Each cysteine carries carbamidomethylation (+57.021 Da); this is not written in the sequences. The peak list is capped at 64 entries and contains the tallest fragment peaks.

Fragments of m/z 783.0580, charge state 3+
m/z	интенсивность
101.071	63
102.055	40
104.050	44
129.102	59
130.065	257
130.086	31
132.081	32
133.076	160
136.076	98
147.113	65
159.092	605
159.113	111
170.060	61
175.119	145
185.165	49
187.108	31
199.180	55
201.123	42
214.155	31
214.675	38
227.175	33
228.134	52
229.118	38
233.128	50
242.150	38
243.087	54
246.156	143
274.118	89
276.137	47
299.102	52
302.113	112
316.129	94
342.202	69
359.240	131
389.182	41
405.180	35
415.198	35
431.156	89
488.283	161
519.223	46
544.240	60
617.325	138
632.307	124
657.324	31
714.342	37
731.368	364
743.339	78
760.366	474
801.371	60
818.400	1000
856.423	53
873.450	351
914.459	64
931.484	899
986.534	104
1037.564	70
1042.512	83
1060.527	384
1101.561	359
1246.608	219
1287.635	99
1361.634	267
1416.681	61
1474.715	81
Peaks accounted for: 175.119 = y1, 246.156 = y2, 359.240 = y3, 488.283 = y4, 617.325 = y5, 731.368 = y6, 818.400 = y7, 931.484 = y8, 1060.527 = y9, 1246.608 = y10, 1361.634 = y11, 1474.715 = y12, 276.137 = b2, 405.180 = b3, 519.223 = b4, 632.307 = b5, 760.366 = b6, 873.450 = b7, 986.534 = b8, 1101.561 = b9, 1287.635 = b10, 1416.681 = b11, 714.342 = y6-NH3, 801.371 = y7-NH3, 914.459 = y8-NH3, 1042.512 = y9-H2O, 743.339 = b6-NH3, 856.423 = b7-NH3, 1037.564 = b9-CH4SO, 199.180 = internal IL-CO, 201.123 = internal LS, 214.155 = internal LQ-CO, 227.175 = internal IL, 228.134 = internal NL, 229.118 = internal LD, 242.150 = internal LQ, 274.118 = internal DW-CO, 302.113 = internal DW, 316.129 = internal WE, 342.202 = internal ILD, 415.198 = internal LDW, 431.156 = internal DWE, 544.240 = internal LDWE, 101.071 = immonium Q, 102.055 = immonium E, 159.092 = immonium W
Best match: M(ox)KENLQILDWELSNEEIAR
Confidence: secure, 99%
Chemical formula: C101H163N27O35S | Cleavages seen: 17 of 18 | Observed mass: 2346.152 Da

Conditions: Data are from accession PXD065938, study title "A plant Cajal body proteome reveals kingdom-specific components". The material is from Nicotiana benthamiana. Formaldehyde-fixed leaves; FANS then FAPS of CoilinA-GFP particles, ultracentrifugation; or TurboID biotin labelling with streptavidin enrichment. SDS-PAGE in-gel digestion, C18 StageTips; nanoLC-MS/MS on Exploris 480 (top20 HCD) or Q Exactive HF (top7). Experimental condition: material: leaf; extract: streptavidin-enriched biotinylated proteins; treatment: biotin labelling; method: Q Exactive HF, top7; pooled peak list. The protease used was trypsin. Peaks come from MaxQuant's processed lists, in which most multiply charged fragments are given as 1+.